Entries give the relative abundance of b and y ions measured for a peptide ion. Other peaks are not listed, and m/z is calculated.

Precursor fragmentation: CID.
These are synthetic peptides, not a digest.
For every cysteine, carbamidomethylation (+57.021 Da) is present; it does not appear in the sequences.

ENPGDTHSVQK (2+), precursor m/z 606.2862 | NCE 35
244.093 4 b2+
275.171 2 y2+
341.146 1 b3+
350.193 1 y6++
374.240 1 y3+
398.167 1 b4+
407.706 1 y7++
436.217 1 y8++
461.272 4 y4+
484.743 100 y9++
513.194 2 b5+
533.233 2 b10++
541.765 8 y10++
699.378 10 y6+
751.301 2 b7+
814.405 3 y7+
838.333 1 b8+
871.427 3 y8+
937.401 2 b9+
968.480 21 y9+
1065.460 3 b10+
1082.522 1 y10+

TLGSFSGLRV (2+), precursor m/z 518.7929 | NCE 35
215.139 28 b2+
266.166 1 y5++
272.160 4 b3+
274.187 6 y2+
339.700 1 y6++
359.193 7 b4+
383.216 1 y7++
387.271 4 y3+
411.727 5 y8++
444.293 19 y4+
460.253 41 b9++
468.269 5 y9++
506.261 5 b5+
531.325 21 y5+
593.293 3 b6+
650.314 1 b7+
678.393 19 y6+
763.398 2 b8+
765.425 8 y7+
822.447 100 y8+
919.500 2 b9+
935.531 1 y9+

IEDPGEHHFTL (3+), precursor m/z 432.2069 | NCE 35
132.102 1 y1+
233.150 2 y2+
243.134 8 b2+
259.142 1 y4++
327.672 1 y5++
358.161 33 b3+
380.218 1 y3+
392.193 1 y6++
420.704 1 y7++
455.214 1 b4+
458.201 2 b8++
469.230 100 y8++
512.235 1 b5+
526.743 20 y9++
531.736 4 b9++
582.259 36 b10++
591.265 24 y10++
641.278 1 b6+
654.336 1 y5+
778.337 1 b7+
783.378 1 y6+
840.400 1 y7+
915.396 1 b8+
937.453 1 y8+
1062.464 1 b9+

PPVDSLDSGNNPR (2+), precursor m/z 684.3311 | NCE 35
195.113 1 b2+
272.172 12 y2+
294.181 8 b3+
380.173 1 y7++
386.215 3 y3+
409.208 44 b4+
436.715 1 y8++
480.231 1 y9++
496.240 5 b5+
500.258 3 y4+
537.744 1 y10++
557.279 14 y5+
587.278 1 y11++
609.324 7 b6+
635.805 57 y12++
644.311 100 y6+
724.351 60 b7+
759.338 40 y7+
811.383 1 b8+
868.405 1 b9+
872.422 17 y8+
959.454 64 y9+
982.448 3 b10+
1074.481 51 y10+
1096.491 9 b11+
1173.549 19 y11+
1193.543 1 b12+
1270.602 19 y12+

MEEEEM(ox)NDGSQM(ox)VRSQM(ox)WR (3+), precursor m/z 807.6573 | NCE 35
261.090 7 b2+
318.650 1 y4++
361.198 3 y2+
362.166 1 y5++
390.133 8 b3+
440.216 7 y6++
489.751 4 y7++
508.234 2 y3+
519.176 6 b4+
563.268 15 y8++
627.298 7 y9++
636.292 5 y4+
648.218 9 b5+
670.814 7 y10++
699.324 49 y11++
723.324 6 y5+
756.838 44 y12++
813.859 3 y13++
849.824 2 b14++
879.425 3 y6+
887.377 52 y14++
893.340 2 b15++
951.898 33 y15++
957.369 1 b16++
978.494 2 y7+
1016.419 54 y16++
1024.323 9 b8+
1080.941 100 y17++
1081.345 100 b9+
1123.927 4 b18++
1125.529 1 y8+
1168.377 3 b10+
1296.435 1 b11+
1397.641 1 y11+
1443.471 1 b12+
1542.539 1 b13+

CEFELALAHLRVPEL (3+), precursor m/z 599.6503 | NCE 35
261.145 1 y2+
290.081 8 b2+
307.187 1 y5++
358.197 8 y3+
363.729 1 y6++
432.259 7 y7++
437.149 5 b3+
457.266 4 y4+
467.777 4 y8++
524.319 9 y9++
536.250 5 b9++
559.838 10 y10++
566.192 4 b4+
592.792 1 b10++
613.367 6 y5+
616.380 16 y11++
670.843 6 b11++
679.276 1 b5+
680.901 21 y12++
720.377 7 b12++
726.451 8 y6+
750.313 2 b6+
754.435 100 y13++
818.956 14 y14++
833.424 8 b14++
863.397 8 b7+
863.510 8 y7+
934.434 4 b8+
934.547 4 y8+
1047.631 1 y9+
1071.493 1 b9+
1118.668 1 y10+
1340.678 1 b11+

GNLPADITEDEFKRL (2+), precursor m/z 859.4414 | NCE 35
285.156 2 b3+
288.203 2 y2+
382.208 1 b4+
416.298 1 y3+
453.246 1 b5+
468.743 1 y7++
519.267 1 y8++
563.366 4 y4+
568.273 2 b6+
575.809 2 y9++
633.322 3 y10++
668.841 2 y11++
681.357 4 b7+
692.409 11 y5+
715.844 1 b13++
717.367 100 y12++
773.909 18 y13++
782.404 1 b8+
793.894 6 b14++
807.436 7 y6+
830.931 2 y14++
911.447 1 b9+
936.479 6 y7+
1026.474 2 b10+
1037.526 23 y8+
1150.610 16 y9+
1155.516 1 b11+
1265.637 5 y10+
1302.585 2 b12+
1336.674 3 y11+
1430.680 1 b13+
1433.727 18 y12+
1546.811 1 y13+

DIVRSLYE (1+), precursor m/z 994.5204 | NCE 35
311.124 1 y2+
328.187 1 b3+
424.208 1 y3+
484.288 11 b4+
511.240 1 y4+
571.320 4 b5+
667.341 8 y5+
684.404 6 b6+
766.409 6 y6+
847.467 29 b7+
879.493 100 y7+

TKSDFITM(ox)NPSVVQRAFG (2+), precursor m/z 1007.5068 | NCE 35
294.145 1 y3+
317.182 1 b3+
432.209 12 b4+
450.246 9 y4+
576.274 1 b10++
578.305 25 y5+
579.277 16 b5+
611.306 1 y11++
669.324 4 b12++
677.373 52 y6+
692.361 24 b6+
718.372 1 y13++
776.441 10 y7+
791.906 1 y14++
793.409 6 b7+
849.419 3 y15++
860.938 17 b15++
863.473 15 y8+
940.444 15 b8+
956.983 13 y17++
960.526 100 y9+
969.991 68 b17++
1054.487 26 b9+
1074.569 40 y10+
1151.540 3 b10+
1221.604 14 y11+
1238.572 3 b11+
1322.652 47 y12+
1337.641 17 b12+
1435.736 14 y13+
1436.709 27 b13+
1564.768 7 b14+
1582.805 19 y14+
1697.832 4 y15+
1720.869 3 b15+
1784.864 8 y16+

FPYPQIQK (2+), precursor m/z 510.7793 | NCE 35
147.113 1 y1+
245.128 18 b2+
275.171 2 y2+
307.187 5 y5++
388.719 48 y6++
408.192 22 b3+
437.245 93 y7++
505.245 1 b4+
516.314 3 y4+
613.367 100 y5+
633.303 5 b5+
746.387 8 b6+
776.430 58 y6+
873.483 10 y7+
874.446 16 b7+